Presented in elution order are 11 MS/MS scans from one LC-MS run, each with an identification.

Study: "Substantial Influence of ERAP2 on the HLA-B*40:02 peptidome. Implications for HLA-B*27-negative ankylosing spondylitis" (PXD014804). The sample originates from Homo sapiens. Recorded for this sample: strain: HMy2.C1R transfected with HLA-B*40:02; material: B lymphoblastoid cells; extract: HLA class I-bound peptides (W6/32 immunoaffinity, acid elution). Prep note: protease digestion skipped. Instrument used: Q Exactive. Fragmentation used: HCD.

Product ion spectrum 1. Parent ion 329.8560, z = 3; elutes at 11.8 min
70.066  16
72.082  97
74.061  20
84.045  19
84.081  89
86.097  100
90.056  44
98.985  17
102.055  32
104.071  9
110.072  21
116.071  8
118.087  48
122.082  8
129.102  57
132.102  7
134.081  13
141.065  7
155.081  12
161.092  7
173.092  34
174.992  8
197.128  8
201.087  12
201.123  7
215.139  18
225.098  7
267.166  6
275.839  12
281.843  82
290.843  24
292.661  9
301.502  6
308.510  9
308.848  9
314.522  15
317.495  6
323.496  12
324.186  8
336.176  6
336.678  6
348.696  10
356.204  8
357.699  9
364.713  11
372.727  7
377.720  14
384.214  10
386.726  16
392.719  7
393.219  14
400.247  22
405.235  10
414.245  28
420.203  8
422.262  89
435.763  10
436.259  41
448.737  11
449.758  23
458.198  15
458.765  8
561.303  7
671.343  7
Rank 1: GERDKKLAA [90%]
Elemental formula: C41H74N14O14
Precursor mass error: -4.8 ppm
Matched intensity: 30%
Bond coverage: 4 of 8
From protein: Ubiquitin-conjugating enzyme E2 S (UBE2S, Q16763)
Observed mass: 986.546 Da
Identified fragments:
- 84.045: imm(E-H2O)
- 84.081: imm(K-NH3)
- 86.097: imm(L/I)
- 90.056: y1
- 102.055: imm(E)
- 161.092: y2
- 324.186: parent-NH3+++
- 348.696: b6-H2O++
- 357.699: b6++
- 405.235: b7-H2O++
- 414.245: b7++
- 449.758: b8++
- 458.198: b4

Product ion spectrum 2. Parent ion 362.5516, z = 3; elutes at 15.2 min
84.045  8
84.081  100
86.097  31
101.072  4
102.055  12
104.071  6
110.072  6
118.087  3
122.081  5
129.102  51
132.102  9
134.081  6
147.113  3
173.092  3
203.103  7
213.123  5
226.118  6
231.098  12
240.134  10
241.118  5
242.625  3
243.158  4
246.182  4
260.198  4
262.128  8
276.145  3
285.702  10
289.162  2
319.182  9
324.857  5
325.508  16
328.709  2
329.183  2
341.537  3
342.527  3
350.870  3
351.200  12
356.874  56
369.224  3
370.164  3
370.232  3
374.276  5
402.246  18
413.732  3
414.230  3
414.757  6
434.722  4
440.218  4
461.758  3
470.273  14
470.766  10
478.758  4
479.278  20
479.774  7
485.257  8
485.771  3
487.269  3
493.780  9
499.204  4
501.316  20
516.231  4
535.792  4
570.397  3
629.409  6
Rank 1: KEAQKVNRL [99%]
Elemental formula: C46H84N16O14
Precursor mass error: -2.1 ppm
Matched intensity: 55%
Bond coverage: 7 of 8
From protein: Kinesin-like protein KIF27 (KIF27, Q86VH2)
Observed mass: 1084.633 Da
Identified fragments:
- 84.045: imm(E-H2O)
- 84.081: imm(K-NH3)
- 86.097: imm(L/I)
- 101.072: imm(Q)
- 102.055: imm(E)
- 132.102: y1
- 240.134: b2-H2O
- 241.118: b2-NH3
- 329.183: b3
- 356.874: parent-NH3+++
- 402.246: y3
- 414.757: y7++
- 440.218: b4-NH3
- 470.273: y8-H2O++
- 470.766: y8-NH3++
- 479.278: y8++
- 501.316: y4
- 629.409: y5

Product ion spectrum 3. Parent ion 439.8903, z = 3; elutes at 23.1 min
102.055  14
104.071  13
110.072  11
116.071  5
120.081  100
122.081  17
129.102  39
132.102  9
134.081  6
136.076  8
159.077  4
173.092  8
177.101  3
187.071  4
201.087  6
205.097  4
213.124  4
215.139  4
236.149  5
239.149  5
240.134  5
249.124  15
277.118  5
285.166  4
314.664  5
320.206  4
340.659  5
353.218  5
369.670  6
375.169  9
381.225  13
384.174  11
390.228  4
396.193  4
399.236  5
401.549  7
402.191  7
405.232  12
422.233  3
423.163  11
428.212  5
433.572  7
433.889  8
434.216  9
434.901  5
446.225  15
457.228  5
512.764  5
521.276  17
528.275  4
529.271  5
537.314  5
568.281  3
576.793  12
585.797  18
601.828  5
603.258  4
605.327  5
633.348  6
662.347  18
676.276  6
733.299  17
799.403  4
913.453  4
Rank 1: FEKNHGTRESL [99%]
Elemental formula: C56H88N18O19
Precursor mass error: +1.3 ppm
Matched intensity: 44%
Bond coverage: 7 of 10
From protein: Pre-mRNA-processing factor 6 (PRPF6, O94906)
Observed mass: 1316.649 Da
Identified fragments:
- 102.055: imm(E)
- 110.072: imm(H)
- 120.081: imm(F)
- 132.102: y1
- 159.077: int(GT)
- 249.124: a2
- 277.118: b2
- 433.889: parent-H2O+++
- 434.216: parent-NH3+++
- 457.228: y8++
- 512.764: y9-NH3++
- 521.276: y9++
- 576.793: y10-H2O++
- 585.797: y10++
- 605.327: y5
- 662.347: y6
- 799.403: y7
- 913.453: y8

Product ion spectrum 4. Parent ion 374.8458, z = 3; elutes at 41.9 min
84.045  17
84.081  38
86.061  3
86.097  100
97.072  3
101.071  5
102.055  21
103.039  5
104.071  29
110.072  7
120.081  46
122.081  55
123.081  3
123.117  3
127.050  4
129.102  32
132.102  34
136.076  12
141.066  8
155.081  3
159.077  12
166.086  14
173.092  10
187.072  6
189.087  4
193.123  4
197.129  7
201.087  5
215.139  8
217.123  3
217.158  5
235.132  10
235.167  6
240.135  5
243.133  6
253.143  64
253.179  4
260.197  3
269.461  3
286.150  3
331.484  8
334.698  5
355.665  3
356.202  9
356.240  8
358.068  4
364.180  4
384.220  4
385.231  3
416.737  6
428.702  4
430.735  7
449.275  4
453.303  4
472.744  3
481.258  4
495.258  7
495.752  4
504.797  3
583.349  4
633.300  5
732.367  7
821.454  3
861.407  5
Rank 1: KEGHFQETF [90%]
Elemental formula: C51H71N13O16
Precursor mass error: +1.2 ppm
Matched intensity: 23%
Bond coverage: 3 of 8
From protein: Breast cancer type 2 susceptibility protein (BRCA2, P51587)
Observed mass: 1121.516 Da
Identified fragments:
- 84.045: imm(E-H2O)
- 84.081: imm(K-NH3)
- 101.071: imm(Q)
- 102.055: imm(E)
- 110.072: imm(H)
- 120.081: imm(F)
- 166.086: y1
- 240.135: b2-H2O
- 355.665: b6-NH3++
- 364.180: b6++
- 428.702: b7++

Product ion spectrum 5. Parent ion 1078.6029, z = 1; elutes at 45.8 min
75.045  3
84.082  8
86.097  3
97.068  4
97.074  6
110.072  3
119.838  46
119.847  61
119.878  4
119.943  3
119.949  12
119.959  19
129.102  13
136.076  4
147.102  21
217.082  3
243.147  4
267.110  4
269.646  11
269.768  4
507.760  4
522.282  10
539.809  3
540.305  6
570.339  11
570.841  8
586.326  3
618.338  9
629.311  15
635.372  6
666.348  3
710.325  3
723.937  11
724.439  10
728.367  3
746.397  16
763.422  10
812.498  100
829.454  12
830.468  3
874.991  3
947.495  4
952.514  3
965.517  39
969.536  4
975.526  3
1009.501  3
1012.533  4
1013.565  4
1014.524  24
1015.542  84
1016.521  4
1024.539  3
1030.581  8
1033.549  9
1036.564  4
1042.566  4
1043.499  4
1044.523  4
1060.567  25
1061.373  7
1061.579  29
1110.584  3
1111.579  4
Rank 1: HEVRIQPSL [99%]
Elemental formula: C47H79N15O14
Precursor mass error: +2.3 ppm
Matched intensity: 26%
Bond coverage: 5 of 8
From protein: F-box only protein 38 (FBXO38, Q6PIJ6)
Observed mass: 1077.596 Da
Identified fragments:
- 86.097: imm(L/I)
- 110.072: imm(H)
- 267.110: b2
- 522.282: b4
- 540.305: y5-NH3
- 618.338: b5-NH3
- 635.372: b5
- 746.397: b6-NH3
- 763.422: b6
- 812.498: y7
- 947.495: b8
- 1061.579: parent-NH3

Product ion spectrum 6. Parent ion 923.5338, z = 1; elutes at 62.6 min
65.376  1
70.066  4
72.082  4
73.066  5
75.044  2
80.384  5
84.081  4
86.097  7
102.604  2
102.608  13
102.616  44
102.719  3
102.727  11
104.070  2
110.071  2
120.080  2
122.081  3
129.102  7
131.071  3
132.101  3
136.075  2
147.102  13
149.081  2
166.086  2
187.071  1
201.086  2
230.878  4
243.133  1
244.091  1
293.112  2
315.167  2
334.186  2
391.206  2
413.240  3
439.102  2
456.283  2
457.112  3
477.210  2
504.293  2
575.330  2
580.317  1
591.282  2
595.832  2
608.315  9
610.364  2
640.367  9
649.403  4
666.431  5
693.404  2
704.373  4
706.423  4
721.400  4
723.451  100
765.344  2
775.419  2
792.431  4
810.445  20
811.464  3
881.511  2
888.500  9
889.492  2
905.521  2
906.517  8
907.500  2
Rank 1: AEGPPRLAI [99%]
Elemental formula: C41H70N12O12
Precursor mass error: +3.1 ppm
Matched intensity: 42%
Bond coverage: 5 of 8
From protein: Myeloid leukemia factor 2 (MLF2, Q15773)
Observed mass: 922.527 Da
Identified fragments:
- 70.066: imm(P)
- 86.097: imm(L/I)
- 132.101: y1
- 187.071: int(EG)
- 201.086: b2
- 580.317: a6
- 591.282: b6-NH3
- 608.315: b6
- 649.403: y6-NH3
- 666.431: y6
- 693.404: a7
- 704.373: b7-NH3
- 706.423: y7-NH3
- 721.400: b7
- 723.451: y7
- 775.419: b8-NH3
- 792.431: b8
- 905.521: parent-H2O

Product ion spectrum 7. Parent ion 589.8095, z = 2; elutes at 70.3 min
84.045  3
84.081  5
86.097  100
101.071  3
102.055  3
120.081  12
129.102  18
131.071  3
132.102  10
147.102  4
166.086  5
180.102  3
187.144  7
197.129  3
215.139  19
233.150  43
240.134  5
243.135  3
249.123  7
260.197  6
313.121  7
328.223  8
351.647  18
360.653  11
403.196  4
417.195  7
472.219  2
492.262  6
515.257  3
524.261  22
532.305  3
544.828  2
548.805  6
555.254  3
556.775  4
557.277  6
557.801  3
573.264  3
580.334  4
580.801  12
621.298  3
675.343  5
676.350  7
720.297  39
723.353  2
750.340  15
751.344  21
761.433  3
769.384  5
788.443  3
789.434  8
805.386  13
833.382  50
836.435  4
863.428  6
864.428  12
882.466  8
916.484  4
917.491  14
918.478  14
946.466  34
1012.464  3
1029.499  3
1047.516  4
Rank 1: REGETM[Oxidation]ILTL [99%]
Elemental formula: C49H87N13O18S
Precursor mass error: +2.7 ppm
Matched intensity: 63%
Bond coverage: 7 of 9
From protein: U4/U6.U5 tri-snRNP-associated protein 1 (SART1, O43290)
Observed mass: 1177.604 Da
Identified fragments:
- 84.045: imm(E-H2O)
- 86.097: imm(L/I)
- 102.055: imm(E)
- 132.102: y1
- 215.139: y2-H2O
- 233.150: y2
- 328.223: y3-H2O
- 351.647: b6-H2O++
- 360.653: b6++
- 417.195: b7++
- 472.219: b4
- 515.257: b9-H2O++
- 524.261: b9++
- 555.254: b5-H2O
- 573.264: b5
- 580.801: parent-H2O++
- 720.297: b6
- 769.384: b7-CH4SO
- 805.386: a7
- 833.382: b7
- 836.435: y7
- 882.466: b8-CH4SO
- 946.466: b8
- 1029.499: b9-H2O
- 1047.516: b9

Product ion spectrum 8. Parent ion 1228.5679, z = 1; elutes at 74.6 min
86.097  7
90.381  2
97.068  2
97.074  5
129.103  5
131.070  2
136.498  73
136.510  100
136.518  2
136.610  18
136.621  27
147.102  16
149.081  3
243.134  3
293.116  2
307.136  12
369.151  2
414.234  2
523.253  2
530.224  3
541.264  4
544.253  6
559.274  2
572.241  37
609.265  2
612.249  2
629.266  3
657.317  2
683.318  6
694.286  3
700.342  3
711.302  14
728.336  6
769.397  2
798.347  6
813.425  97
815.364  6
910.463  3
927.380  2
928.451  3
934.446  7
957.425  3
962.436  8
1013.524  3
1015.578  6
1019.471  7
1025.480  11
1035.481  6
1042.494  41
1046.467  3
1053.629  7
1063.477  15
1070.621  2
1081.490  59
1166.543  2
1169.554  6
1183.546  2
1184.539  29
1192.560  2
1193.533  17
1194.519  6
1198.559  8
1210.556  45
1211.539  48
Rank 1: GENDRGVSFTF [90%]
Elemental formula: C53H77N15O19
Precursor mass error: +7.0 ppm
Matched intensity: 40%
Bond coverage: 9 of 10
Observed mass: 1227.561 Da
Identified fragments:
- 572.241: b5
- 629.266: b6
- 657.317: y6
- 700.342: a7
- 711.302: b7-NH3
- 728.336: b7
- 813.425: y7
- 815.364: b8
- 928.451: y8
- 962.436: b9
- 1035.481: a10
- 1042.494: y9
- 1063.477: b10
- 1210.556: parent-H2O
- 1211.539: parent-NH3

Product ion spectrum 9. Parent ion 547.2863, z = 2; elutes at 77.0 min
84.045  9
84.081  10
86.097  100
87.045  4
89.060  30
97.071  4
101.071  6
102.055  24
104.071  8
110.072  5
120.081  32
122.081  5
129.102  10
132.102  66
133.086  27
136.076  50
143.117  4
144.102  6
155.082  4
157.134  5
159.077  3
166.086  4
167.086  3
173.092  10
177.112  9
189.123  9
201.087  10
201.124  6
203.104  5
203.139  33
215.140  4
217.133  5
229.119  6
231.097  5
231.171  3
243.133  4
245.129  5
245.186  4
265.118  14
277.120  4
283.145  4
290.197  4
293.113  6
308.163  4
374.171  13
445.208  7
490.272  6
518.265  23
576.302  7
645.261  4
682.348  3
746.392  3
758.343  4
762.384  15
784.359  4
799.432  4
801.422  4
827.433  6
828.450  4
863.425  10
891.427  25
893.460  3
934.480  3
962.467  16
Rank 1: KEM[Oxidation]IPFEAL [99%]
Elemental formula: C50H80N10O15S
Precursor mass error: +5.0 ppm
Matched intensity: 58%
Bond coverage: 5 of 8
From protein: Transmembrane protein 170A (TMEM170A, Q8WVE7)
Observed mass: 1092.558 Da
Identified fragments:
- 84.045: imm(E-H2O)
- 84.081: imm(K-NH3)
- 86.097: imm(L/I)
- 102.055: imm(E)
- 120.081: imm(F)
- 132.102: y1
- 173.092: int(EA-CO)
- 201.087: int(EA)
- 203.139: y2
- 217.133: int(PF-CO)
- 245.129: int(PF)
- 277.120: int(FE)
- 308.163: b5++
- 374.171: int(PFE)
- 445.208: int(PFEA)
- 490.272: a4
- 518.265: b4
- 576.302: y5
- 762.384: b6
- 827.433: b7-CH4SO
- 891.427: b7
- 962.467: b8

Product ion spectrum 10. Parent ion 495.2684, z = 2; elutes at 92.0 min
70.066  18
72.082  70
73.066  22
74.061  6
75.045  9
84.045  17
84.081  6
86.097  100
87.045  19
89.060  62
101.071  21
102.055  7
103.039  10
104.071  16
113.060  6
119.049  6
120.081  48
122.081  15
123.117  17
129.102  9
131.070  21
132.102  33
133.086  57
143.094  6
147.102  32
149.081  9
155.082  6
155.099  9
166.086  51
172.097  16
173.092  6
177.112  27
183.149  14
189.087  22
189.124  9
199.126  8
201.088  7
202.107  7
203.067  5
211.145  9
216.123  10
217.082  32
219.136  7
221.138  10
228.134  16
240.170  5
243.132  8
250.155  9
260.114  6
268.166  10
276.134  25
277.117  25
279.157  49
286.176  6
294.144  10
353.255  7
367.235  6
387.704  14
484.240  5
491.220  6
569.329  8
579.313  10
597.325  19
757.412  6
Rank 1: SELGPIVQF [99%]
Elemental formula: C46H72N10O14
Precursor mass error: -0.7 ppm
Matched intensity: 44%
Bond coverage: 5 of 8
From protein: Metaxin-2 (MTX2, O75431)
Observed mass: 988.522 Da
Identified fragments:
- 70.066: imm(P)
- 72.082: imm(V)
- 84.045: imm(E-H2O)
- 86.097: imm(L/I)
- 101.071: imm(Q)
- 102.055: imm(E)
- 120.081: imm(F)
- 166.086: y1
- 189.087: a2
- 217.082: b2
- 268.166: int(LGP)
- 276.134: y2-H2O
- 277.117: y2-NH3
- 294.144: y2
- 367.235: int(GPIV)
- 484.240: b5
- 569.329: a6
- 579.313: b6-H2O
- 597.325: b6

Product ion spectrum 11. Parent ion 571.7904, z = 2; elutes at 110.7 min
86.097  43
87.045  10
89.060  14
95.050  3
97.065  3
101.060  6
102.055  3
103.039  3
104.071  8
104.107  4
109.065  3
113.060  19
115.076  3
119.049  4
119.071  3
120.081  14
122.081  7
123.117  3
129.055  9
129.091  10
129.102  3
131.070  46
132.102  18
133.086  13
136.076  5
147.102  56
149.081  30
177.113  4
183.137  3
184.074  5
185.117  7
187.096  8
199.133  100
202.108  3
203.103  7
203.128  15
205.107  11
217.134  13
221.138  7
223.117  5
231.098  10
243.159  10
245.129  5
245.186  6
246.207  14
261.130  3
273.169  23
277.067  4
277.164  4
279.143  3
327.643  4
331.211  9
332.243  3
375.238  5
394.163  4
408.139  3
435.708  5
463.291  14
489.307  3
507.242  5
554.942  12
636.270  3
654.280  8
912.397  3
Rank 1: TEYLM[Oxidation]PFLL [90%]
Elemental formula: C55H83N9O15S
Precursor mass error: -5.8 ppm
Matched intensity: 19%
Bond coverage: 6 of 8
From protein: Transmembrane protein 234 (TMEM234, Q8WY98)
Observed mass: 1141.566 Da
Identified fragments:
- 86.097: imm(L/I)
- 102.055: imm(E)
- 120.081: imm(F)
- 132.102: y1
- 136.076: imm(Y)
- 203.103: a2
- 231.098: b2
- 245.186: y2
- 394.163: b3
- 489.307: y4
- 507.242: b4
- 636.270: b5-H2O
- 654.280: b5